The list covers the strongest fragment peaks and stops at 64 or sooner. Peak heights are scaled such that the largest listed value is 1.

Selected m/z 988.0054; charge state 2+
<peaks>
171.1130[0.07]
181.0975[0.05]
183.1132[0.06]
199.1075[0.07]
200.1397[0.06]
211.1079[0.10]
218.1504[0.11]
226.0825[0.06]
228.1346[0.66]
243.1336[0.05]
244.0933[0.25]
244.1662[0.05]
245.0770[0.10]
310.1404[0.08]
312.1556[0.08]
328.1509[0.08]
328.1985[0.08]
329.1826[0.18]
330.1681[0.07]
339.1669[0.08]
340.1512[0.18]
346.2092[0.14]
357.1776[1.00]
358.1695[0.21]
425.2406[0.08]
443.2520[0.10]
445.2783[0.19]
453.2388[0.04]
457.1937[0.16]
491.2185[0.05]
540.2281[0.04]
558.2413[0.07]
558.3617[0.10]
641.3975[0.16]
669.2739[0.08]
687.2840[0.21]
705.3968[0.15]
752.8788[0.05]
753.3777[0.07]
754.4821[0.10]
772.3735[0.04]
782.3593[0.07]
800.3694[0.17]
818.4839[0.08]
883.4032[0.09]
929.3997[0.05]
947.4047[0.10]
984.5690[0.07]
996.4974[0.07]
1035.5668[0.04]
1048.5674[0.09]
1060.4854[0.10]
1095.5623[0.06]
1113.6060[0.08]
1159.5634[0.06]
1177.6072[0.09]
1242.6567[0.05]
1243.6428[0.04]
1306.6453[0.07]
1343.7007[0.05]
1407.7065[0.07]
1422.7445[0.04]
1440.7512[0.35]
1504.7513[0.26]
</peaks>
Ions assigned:
218.1504	y2
346.2092	y3
445.2783	y4
558.3617	y5
705.3968	y6
818.4839	y7
1048.5674	y9
1177.6072	y10
1407.7065	y12
1504.7513	y13
752.8788	y13^2
228.1346	b2
357.1776	b3
328.1985	y3-H2O
641.3975	y6-CH4SO
754.4821	y7-CH4SO
984.5690	y9-CH4SO
1242.6567	y11-CH4SO
1343.7007	y12-CH4SO
1440.7512	y13-CH4SO
211.1079	b2-NH3
339.1669	b3-H2O
340.1512	b3-NH3
453.2388	b4-NH3
200.1397	a2
329.1826	a3
171.1130	internal PT-CO
181.0975	internal PT-H2O
199.1075	internal PT
226.0825	internal NE-H2O
243.1336	internal EL
244.0933	internal NE
310.1404	internal PTE-H2O
328.1509	internal PTE
457.1937	internal PTEE
491.2185	internal TEIM[+15.9949]
558.2413	internal PTEET
687.2840	internal PTEETE
753.3777	y13^2 isotope
Proposed sequence: INELPTEETEIM[+15.9949]IVQAK isolated at M+1 (prob. 0.80)

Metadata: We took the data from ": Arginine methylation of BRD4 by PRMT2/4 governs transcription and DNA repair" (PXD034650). Organism: Homo sapiens. The sample: strain: HEK293T; material: Myc-BRD4 immunoprecipitate gel band; genotype: overexpression of Myc-BRD4. The protein sample was treated with trypsin for digestion. Fragment spectra were generated by HCD and measured on Orbitrap Fusion Lumos.